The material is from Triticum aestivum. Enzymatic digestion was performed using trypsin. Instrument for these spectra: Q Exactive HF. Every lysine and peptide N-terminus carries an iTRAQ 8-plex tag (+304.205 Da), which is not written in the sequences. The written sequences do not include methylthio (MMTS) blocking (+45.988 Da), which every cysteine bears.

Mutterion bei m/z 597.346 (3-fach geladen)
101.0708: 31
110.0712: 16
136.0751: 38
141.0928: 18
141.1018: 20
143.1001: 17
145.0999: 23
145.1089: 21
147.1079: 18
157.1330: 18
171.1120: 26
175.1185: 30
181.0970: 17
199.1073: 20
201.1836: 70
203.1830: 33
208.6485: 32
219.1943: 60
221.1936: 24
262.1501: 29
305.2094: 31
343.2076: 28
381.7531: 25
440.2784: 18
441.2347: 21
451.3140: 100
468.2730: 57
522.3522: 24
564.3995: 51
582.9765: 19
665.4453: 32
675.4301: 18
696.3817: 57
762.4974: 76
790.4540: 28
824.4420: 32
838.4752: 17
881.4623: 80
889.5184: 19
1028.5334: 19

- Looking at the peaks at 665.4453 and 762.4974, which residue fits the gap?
  The difference is 97.0521, which corresponds to proline (P), residue mass 97.0528.

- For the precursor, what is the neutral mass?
  It comes to 1789.016 Da, via (m/z − 1.00728) × 3.

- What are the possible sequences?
  YEVQGFPTLK, probability 99%

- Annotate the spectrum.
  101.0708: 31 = Imm-Q
110.0712: 16 = ?
136.0751: 38 = Imm-Y
141.0928: 18 = ?
141.1018: 20 = ?
143.1001: 17 = ?
145.0999: 23 = ?
145.1089: 21 = ?
147.1079: 18 = ?
157.1330: 18 = ?
171.1120: 26 = int PT-CO
175.1185: 30 = ?
181.0970: 17 = int PT-H2O
199.1073: 20 = int PT
201.1836: 70 = ?
203.1830: 33 = ?
208.6485: 32 = ?
219.1943: 60 = ?
221.1936: 24 = ?
262.1501: 29 = ?
305.2094: 31 = cleaved tag
343.2076: 28 = ?
381.7531: 25 = y4^2
440.2784: 18 = a1
441.2347: 21 = ?
451.3140: 100 = y1
468.2730: 57 = b1
522.3522: 24 = ?
564.3995: 51 = y2
582.9765: 19 = ?
665.4453: 32 = y3
675.4301: 18 = ?
696.3817: 57 = b3
762.4974: 76 = y4
790.4540: 28 = ?
824.4420: 32 = b4
838.4752: 17 = ?
881.4623: 80 = b5
889.5184: 19 = ?
1028.5334: 19 = b6

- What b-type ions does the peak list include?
  b1, b3, b4, b5 and b6.

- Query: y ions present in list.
  y1, y2, y3 and y4.

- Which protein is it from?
  Protein disulfide-isomerase (PDI, P52589), residues 111 to 120; the same sequence is also encoded elsewhere (other genes: 12).

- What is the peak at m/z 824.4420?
  The ion b4 accounts for m/z 824.4420: the first 4 residues (YEVQ), charge 1+.